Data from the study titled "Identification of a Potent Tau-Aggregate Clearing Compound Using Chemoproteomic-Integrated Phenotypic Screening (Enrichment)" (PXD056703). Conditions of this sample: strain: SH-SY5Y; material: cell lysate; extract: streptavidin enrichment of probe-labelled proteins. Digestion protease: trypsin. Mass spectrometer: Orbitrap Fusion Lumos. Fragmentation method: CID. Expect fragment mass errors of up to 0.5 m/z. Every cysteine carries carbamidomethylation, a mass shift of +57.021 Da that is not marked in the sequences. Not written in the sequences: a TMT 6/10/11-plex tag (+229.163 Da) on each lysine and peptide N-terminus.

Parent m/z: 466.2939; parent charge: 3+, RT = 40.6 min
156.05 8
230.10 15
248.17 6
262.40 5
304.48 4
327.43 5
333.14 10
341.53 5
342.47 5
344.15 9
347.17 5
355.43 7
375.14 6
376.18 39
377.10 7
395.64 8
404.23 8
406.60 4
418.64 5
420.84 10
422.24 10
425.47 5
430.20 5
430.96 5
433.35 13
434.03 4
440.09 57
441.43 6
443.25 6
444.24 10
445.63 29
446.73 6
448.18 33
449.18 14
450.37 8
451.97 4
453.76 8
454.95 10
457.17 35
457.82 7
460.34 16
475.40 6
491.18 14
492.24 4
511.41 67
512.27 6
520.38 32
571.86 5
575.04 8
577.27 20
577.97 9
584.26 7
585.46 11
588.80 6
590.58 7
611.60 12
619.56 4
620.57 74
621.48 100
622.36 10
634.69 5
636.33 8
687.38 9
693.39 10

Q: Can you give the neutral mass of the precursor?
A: Neutral mass: 1395.860 Da; formula: (m/z − 1.00728) × 3.

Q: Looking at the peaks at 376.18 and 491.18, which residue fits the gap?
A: Here the gap is 115.00, a match for aspartate (D) with its residue mass of 115.03.

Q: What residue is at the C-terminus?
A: Residue: lysine (K).

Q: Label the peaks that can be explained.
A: y1 +K at 376.18 | y2 +D at 491.18 | y4 +PV at 687.38 | y4++ at 344.15 | b2 +GR at 443.25 | b6++ at 404.23 | b7++ +V at 453.76 | b8++ +D at 511.41 | precursor-H2O+++ at 460.34 | y1 iso1 at 377.10 | y2 iso1 at 492.24

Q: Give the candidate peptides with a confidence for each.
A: GRPLGPVDK
P(correct): 98%
Alternative assignments: -